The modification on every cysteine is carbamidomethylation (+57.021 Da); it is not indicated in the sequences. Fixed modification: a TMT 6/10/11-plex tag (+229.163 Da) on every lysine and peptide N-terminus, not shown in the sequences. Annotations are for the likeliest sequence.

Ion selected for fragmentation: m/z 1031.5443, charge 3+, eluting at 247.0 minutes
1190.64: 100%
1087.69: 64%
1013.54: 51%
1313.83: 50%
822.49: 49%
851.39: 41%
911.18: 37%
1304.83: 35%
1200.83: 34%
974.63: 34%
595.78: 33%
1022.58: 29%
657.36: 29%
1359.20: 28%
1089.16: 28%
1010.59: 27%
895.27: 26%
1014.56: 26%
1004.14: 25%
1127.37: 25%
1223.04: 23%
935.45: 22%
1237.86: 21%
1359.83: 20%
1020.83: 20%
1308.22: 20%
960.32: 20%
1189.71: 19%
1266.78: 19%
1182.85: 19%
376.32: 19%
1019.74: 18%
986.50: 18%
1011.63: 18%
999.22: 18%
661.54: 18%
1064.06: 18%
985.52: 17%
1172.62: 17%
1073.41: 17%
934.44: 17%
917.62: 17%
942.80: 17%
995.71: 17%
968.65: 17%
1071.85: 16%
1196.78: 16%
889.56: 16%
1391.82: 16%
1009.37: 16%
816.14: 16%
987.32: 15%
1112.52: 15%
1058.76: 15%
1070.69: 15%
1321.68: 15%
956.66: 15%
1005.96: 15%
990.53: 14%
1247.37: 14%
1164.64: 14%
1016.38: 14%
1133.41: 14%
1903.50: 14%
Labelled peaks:
ion	m/z
y1	376.32
y5	822.49
y6	935.45
y7	1022.58
y9	1190.64
y9²⁺	595.78
y10	1304.83
y11	1391.82
b7	917.62
b8	974.63
b9	1087.69
b10	1200.83
b11	1313.83
b14²⁺	851.39
b15²⁺	895.27
b24²⁺	1359.20
b8-H2O	956.66
b10-H2O	1182.85
b20-H2O²⁺	1127.37
a7	889.56
b19-H2O²⁺ or b9-NH3	1070.69
Sequence: ATLSSEVGIIICDISNPASLDEMAK, probability 0.99
Modified residues: only the fixed ones; Chemical formula: C127[13C]8H228N30[15N]2O45S2; Bonds covered: 12 of 24; Species: Rattus norvegicus; Precursor neutral mass: 3091.611 Da; Stretches of unproven order: A1-V7, C12-I14, P17-A18, D21-A24

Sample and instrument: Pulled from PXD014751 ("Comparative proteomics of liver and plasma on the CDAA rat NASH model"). The specimen is from Rattus norvegicus. The sample: strain: Han Wistar (RjHan:WI); time: 12 weeks on diet; diet: CDAA and CSAA animals mixed in one TMT plex. Enzymatic digestion was performed using trypsin. The fragmentation method was CID, and the measurements were made on Orbitrap Fusion Lumos. Fragment m/z values are accurate only to about 0.5.